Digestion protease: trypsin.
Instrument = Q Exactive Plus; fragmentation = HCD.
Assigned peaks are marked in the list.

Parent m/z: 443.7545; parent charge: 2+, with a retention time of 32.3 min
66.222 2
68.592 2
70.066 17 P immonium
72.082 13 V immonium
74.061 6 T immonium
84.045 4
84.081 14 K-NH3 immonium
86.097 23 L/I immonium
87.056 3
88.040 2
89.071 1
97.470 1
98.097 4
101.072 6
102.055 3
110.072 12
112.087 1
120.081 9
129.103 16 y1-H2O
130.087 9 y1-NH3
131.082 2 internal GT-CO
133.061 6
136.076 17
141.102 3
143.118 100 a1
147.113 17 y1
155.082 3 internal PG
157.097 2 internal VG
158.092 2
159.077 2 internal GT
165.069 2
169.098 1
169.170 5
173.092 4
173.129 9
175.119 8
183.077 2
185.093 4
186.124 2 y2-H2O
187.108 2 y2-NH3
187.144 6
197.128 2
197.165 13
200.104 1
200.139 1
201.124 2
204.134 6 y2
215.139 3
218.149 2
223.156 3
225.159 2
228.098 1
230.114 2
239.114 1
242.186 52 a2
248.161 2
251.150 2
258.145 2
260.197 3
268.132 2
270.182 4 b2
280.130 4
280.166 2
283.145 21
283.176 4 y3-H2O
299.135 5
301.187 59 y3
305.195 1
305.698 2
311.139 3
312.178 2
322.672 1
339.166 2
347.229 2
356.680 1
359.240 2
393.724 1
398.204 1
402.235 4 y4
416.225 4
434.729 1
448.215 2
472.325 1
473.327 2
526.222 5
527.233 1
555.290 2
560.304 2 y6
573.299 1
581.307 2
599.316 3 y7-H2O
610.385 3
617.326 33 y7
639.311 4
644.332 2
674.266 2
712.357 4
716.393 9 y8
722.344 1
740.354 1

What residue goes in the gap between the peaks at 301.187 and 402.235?
Observed difference: 101.048. Matching residue: threonine (T). Residue mass: 101.048.

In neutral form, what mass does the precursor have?
885.494 Da [(m/z − 1.00728) × 2].

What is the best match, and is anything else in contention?
(cam)-LVGGTTPGK
Match confidence: highly likely, 90%

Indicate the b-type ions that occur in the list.
b2.

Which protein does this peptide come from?
Succinate--CoA ligase [ADP/GDP-forming] subunit alpha, mitochondrial (Suclg1, Q9WUM5), residues 82 to 90.

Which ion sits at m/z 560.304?
m/z 560.304 is due to y6, that is, the last 6 residues (GTTPGK), charge 1+.

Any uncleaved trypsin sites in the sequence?
There are none.